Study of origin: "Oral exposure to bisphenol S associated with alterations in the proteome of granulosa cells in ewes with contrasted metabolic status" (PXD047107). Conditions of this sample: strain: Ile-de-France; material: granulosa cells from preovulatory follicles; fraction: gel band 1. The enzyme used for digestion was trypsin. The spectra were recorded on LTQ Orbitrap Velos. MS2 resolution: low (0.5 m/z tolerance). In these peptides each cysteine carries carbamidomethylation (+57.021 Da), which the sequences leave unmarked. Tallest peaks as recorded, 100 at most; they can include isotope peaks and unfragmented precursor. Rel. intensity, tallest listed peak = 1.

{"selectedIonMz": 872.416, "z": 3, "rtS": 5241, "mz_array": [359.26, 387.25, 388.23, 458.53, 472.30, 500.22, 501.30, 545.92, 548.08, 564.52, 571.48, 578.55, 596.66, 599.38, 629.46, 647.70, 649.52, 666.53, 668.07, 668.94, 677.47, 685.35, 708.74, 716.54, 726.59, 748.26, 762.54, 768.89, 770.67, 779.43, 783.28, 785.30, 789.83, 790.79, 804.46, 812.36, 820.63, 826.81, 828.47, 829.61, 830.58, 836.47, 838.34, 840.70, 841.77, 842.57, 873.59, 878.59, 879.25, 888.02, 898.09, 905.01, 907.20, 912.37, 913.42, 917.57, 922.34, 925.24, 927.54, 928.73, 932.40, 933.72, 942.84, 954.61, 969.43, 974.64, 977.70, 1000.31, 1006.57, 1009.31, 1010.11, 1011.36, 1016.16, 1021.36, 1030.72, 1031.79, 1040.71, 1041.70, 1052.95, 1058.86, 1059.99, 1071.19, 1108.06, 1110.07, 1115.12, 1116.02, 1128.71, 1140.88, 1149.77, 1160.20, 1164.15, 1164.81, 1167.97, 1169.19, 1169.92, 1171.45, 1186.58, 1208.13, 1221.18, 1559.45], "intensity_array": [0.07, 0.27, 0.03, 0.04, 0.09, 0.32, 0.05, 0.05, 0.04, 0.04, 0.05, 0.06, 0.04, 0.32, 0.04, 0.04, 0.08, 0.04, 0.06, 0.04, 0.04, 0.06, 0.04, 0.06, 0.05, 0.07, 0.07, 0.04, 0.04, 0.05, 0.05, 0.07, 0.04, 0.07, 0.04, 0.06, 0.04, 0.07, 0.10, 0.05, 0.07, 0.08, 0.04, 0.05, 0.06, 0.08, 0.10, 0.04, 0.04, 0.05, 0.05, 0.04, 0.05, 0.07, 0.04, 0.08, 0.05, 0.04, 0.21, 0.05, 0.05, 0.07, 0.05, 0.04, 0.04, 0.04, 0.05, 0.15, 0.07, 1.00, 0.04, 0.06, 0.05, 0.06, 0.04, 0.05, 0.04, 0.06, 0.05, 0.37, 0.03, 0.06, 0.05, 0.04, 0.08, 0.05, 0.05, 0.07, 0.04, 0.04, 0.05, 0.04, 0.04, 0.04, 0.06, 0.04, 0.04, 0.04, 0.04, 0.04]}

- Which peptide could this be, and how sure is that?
  (-17.03)-QQFLVYCEIDGSGNGWTVFQKR
Conf.: 0.99
Close rivals: none found

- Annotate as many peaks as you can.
  a3 = 359.26, b3 = 387.25, b3 13C = 388.23, a4 = 472.30, b4 = 500.22, b4 13C = 501.30, y4 = 578.55, b5 = 599.38, y5 = 677.47, b6 = 762.54, b7 = 922.34, y16++ = 927.54, y17-H2O++ = 1000.31, y17++ = 1009.31, y18++ = 1058.86, y19++ = 1115.12